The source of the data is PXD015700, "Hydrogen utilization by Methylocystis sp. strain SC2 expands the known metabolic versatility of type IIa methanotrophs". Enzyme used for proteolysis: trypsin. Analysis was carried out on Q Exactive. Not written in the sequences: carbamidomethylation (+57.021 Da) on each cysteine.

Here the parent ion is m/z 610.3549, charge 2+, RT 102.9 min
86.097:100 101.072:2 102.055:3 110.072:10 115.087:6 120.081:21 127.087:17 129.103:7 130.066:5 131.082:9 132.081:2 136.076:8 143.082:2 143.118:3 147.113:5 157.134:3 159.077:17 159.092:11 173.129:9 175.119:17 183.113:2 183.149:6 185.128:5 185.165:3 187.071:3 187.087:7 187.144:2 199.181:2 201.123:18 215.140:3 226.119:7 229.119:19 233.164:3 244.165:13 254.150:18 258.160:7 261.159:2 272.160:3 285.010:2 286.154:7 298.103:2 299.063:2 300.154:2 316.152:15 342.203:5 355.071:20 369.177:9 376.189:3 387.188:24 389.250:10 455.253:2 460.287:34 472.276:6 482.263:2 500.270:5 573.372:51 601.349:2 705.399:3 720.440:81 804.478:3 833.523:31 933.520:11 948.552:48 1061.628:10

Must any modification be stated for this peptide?
No reportable modification.

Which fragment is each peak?
Imm-L/I at 86.097, Imm-F at 120.081, a2 at 131.082, internal-IA-CO at 157.134, b2 at 159.077, internal-SL-CO at 173.129, y1 at 175.119, internal-SL-H2O at 183.113, internal-IA at 185.128, internal-TL-CO at 187.144, internal-SL at 201.123, internal-TL at 215.140, internal-LD at 229.119, internal-LF-CO at 233.164, a3 at 244.165, b3-H2O at 254.150, internal-LF at 261.159, b3 at 272.160, internal-SLD at 316.152, internal-LDL at 342.203, b4-H2O at 369.177, internal-DLF at 376.189, b4 at 387.188, y3 at 389.250, y4 at 460.287, a5 at 472.276, b5-H2O at 482.263, b5 at 500.270, y5 at 573.372, prec-H2O^2+ at 601.349, y6 at 720.440, y7 at 833.523, y8 at 948.552, y9 at 1061.628

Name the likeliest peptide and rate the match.
ASLDLFIATLR (prob. 0.99)

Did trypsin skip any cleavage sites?
It has none.

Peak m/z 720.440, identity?
m/z 720.440 is assigned as y6, that is, the last 6 residues (FIATLR), charge 1+.